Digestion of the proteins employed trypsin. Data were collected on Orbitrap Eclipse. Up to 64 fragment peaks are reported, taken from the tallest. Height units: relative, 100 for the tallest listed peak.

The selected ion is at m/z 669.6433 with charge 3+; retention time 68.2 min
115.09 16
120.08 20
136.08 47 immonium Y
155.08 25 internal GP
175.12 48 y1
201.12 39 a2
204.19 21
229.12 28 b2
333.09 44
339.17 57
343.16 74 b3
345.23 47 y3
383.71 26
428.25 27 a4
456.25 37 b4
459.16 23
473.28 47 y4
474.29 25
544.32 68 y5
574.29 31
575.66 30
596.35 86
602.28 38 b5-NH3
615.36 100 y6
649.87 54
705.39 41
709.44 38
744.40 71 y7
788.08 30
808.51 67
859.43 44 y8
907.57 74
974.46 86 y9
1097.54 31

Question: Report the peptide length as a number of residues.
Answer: 18 amino acid residues.

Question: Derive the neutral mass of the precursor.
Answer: 2005.908 Da, obtained as 3 × (m/z − 1.00728).

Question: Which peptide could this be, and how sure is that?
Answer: {"VENLYEGPMDDEAAQGIR": 0.99}

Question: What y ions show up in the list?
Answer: y1, y3, y4, y5, y6, y7, y8 and y9.